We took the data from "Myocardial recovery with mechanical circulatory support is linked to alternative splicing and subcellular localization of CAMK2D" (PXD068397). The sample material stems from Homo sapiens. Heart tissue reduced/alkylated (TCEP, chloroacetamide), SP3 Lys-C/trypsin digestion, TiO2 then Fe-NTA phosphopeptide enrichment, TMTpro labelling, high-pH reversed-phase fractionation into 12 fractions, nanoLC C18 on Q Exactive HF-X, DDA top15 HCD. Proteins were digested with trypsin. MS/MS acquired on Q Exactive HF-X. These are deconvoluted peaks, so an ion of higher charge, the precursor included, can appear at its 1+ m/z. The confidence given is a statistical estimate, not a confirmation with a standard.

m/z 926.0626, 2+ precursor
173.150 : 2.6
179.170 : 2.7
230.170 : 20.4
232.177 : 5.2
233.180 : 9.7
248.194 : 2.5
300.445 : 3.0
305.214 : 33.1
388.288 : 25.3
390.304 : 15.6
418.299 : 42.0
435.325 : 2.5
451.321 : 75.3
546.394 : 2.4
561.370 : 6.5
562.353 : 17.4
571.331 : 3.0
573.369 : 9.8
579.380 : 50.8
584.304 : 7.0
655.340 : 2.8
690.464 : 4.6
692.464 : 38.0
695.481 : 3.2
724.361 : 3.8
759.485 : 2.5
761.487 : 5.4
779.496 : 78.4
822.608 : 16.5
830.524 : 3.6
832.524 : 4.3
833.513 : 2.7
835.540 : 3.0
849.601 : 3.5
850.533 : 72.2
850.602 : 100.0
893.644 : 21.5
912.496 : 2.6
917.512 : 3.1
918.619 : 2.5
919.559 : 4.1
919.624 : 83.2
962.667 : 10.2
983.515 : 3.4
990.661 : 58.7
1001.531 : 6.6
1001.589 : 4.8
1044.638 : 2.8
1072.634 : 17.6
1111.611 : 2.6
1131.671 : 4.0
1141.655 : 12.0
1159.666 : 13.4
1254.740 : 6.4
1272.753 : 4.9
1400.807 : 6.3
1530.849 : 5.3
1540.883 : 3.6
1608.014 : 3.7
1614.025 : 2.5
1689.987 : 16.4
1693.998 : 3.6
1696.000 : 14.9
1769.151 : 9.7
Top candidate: (+304.21)-LK(+304.21)C(+47.98)ASLQK(+304.21) [strong, 90%]
Modifications: a TMTpro tag on the N-terminus, a TMTpro tag on K2, trioxidation on C3 and a TMTpro tag on K8
Molecular formula: C62[13C]21H146N14[15N]6O23S
Calculated monoisotopic mass: 1850.1117 Da
Error: -0.6 ppm
Bonds covered: 7 of 7
Protein match: Albumin (ALB, P02768)
Neutral mass: 1850.111 Da
Order taken from the database: none
Peak annotations: tag ion at 305.214; a1+ at 390.304; b1+ at 418.299; y1+ at 451.321; y2-H2O+ at 561.370; y2-NH3+ at 562.353; b5-H2O++ at 571.331; y2+ at 579.380; internal K(+304.21)C(+47.98) at 584.304; internal K(+304.21)C(+47.98)A at 655.340; y3+ at 692.464; y4-H2O+ at 761.487; y4+ at 779.496; a2+ at 822.608; y5-H2O+ at 832.524; y5-NH3+ at 833.513; y5+ at 850.533; b2+ at 850.602; y6-H2O+ at 983.515; y6+ at 1001.531; b3+ at 1001.589; a4+ at 1044.638; b4+ at 1072.634; a5+ at 1131.671; b5-H2O+ at 1141.655; b5+ at 1159.666; b6-H2O+ at 1254.740; b6+ at 1272.753; b7+ at 1400.807